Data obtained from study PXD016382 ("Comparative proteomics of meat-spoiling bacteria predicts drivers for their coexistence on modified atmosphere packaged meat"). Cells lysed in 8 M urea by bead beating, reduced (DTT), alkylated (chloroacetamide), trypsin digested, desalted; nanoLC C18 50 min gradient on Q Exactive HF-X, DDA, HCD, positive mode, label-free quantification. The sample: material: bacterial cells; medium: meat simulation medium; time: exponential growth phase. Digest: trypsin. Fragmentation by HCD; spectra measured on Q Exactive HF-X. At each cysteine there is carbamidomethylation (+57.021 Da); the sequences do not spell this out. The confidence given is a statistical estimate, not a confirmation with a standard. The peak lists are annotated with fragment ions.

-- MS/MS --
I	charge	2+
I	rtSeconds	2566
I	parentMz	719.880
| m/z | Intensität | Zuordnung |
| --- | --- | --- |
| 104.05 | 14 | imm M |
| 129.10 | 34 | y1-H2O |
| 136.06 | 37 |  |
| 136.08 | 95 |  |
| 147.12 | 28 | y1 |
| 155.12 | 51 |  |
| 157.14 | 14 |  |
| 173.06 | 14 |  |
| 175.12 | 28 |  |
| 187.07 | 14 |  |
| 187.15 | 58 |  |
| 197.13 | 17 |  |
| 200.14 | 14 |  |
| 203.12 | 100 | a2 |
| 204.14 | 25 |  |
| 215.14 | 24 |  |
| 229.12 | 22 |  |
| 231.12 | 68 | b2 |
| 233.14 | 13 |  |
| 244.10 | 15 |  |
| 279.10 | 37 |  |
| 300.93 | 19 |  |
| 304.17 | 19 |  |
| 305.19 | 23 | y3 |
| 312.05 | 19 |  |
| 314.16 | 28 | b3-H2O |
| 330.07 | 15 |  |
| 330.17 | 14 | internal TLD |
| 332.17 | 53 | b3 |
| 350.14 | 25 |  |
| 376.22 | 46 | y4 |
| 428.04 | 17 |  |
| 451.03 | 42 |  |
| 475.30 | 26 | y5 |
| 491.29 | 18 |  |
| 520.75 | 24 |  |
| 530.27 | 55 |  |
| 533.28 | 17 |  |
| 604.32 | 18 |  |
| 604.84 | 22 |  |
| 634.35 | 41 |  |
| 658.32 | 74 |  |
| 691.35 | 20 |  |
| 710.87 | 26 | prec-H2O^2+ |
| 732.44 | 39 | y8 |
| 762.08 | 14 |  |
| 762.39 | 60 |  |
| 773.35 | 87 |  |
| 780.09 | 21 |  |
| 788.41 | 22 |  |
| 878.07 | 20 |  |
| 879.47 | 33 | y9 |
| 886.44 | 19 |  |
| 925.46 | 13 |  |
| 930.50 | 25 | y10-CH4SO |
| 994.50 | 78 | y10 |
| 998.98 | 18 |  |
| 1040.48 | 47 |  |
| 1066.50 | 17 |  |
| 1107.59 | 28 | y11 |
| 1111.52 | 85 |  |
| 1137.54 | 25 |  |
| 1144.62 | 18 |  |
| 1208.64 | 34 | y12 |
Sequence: VMTLDM[+15.9949]GTVVAGTK
Confidence in the match: 99%
PTMs: oxidation on M6; Matched intensity: 33%